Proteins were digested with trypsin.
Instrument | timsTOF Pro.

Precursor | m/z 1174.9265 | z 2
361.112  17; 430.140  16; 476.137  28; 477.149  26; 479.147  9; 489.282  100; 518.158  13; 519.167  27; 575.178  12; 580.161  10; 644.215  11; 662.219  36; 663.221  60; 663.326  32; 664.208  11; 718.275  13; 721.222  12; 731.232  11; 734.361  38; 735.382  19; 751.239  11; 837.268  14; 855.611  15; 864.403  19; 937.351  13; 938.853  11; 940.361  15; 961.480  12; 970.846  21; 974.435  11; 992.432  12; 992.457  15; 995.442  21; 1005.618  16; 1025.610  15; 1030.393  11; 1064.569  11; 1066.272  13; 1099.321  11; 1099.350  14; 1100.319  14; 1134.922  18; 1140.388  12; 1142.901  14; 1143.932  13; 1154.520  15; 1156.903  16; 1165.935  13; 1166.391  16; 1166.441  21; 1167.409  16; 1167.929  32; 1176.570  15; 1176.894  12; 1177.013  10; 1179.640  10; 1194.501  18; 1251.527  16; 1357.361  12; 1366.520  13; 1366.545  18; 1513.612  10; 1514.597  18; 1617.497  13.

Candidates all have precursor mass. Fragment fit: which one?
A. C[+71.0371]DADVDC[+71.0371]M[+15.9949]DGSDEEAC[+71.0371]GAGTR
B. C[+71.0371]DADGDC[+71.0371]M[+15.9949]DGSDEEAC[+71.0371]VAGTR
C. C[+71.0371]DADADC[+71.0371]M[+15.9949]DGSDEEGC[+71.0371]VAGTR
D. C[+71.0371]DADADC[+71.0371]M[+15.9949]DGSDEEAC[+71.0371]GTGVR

Select D (C[+71.0371]DADADC[+71.0371]M[+15.9949]DGSDEEAC[+71.0371]GTGVR). Number of matched b and y ions: 4 for A, 4 for B, 11 for C and 13 for D.

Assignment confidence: 0.99
Fragment matches:
mz,ion
489.28,y5
663.33,y6
734.36,y7
992.46,y9
1194.50,y11
1251.53,y12
1366.55,y13
1513.61,y14
937.35,y17^2
1030.39,y19^2
361.11,b3
476.14,b4
662.22,b6
974.44,y9-18
1165.94,precursor-18^2
1166.39,precursor-17^2
1166.44,precursor-18^2 isotope